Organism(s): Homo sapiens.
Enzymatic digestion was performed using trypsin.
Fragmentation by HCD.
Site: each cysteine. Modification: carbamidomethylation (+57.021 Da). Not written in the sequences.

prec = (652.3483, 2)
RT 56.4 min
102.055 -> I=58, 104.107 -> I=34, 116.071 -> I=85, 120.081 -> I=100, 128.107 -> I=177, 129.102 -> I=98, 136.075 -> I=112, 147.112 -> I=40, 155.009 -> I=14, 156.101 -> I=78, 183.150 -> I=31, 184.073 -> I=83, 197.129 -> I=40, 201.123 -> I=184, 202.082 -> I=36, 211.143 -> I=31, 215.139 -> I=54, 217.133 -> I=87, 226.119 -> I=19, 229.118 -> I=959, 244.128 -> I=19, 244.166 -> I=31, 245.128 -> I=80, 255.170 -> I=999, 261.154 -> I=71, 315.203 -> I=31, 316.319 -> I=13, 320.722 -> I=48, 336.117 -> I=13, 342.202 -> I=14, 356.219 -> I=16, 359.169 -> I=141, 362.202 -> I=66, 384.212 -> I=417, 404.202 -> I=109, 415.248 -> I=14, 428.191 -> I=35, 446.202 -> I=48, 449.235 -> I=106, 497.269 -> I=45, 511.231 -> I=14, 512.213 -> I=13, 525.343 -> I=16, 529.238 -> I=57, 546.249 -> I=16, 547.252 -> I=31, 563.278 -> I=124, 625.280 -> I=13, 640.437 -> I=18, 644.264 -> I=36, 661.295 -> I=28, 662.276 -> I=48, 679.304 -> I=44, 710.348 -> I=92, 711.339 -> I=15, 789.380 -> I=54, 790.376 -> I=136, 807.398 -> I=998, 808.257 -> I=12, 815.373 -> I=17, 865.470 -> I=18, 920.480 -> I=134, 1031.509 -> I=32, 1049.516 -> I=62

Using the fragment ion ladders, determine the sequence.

The precursor has m/z 652.3483 and charge 2+, which gives a neutral mass of 1302.682 Da.

y series read C-terminus first; origin at water plus a proton (19.018):
y1 147.112: +128.094 = K
y2 261.154: +114.042 = N
y3 362.202: +101.048 = T
y4 449.235: +87.033 = S
y5 563.278: +114.043 = N
y6 710.348: +147.070 = F
y7 807.398: +97.050 = P
y8 920.480: +113.082 = L/I
y9 1049.516: +129.036 = E
Remaining mass between the last y ion and MH+: 254.17 = residues not identified by this step

Here is the b series, read from the N-terminus and starting from a proton (1.007):
b1 156.101: +155.094 = L/I with the terminal +42.01
b2 255.170: +99.069 = V
b3 384.212: +129.042 = E

Peptide match (+42.01)-IVEIPFNSTNK; calc. mass 1302.682 Da. Caveat: nothing in these steps tells L from I.

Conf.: 99%
Labelled peaks:
102.055 Imm-E
120.081 Imm-F
128.107 a1
129.102 y1-H2O
147.112 y1
156.101 b1
183.150 internal-IP-CO
184.073 internal-NS-H2O
201.123 internal-VE-CO
202.082 internal-NS
211.143 internal-IP
217.133 internal-PF-CO
229.118 internal-VE
244.128 y2-NH3
245.128 internal-PF
255.170 b2
261.154 y2
342.202 internal-VEI
356.219 a3
359.169 internal-PFN
362.202 y3
384.212 b3
404.202 y7++
446.202 internal-PFNS
449.235 y4
546.249 y5-NH3
547.252 internal-PFNST
563.278 y5
661.295 internal-PFNSTN
710.348 y6
789.380 y7-H2O
790.376 y7-NH3
807.398 y7
920.480 y8
1031.509 y9-H2O
1049.516 y9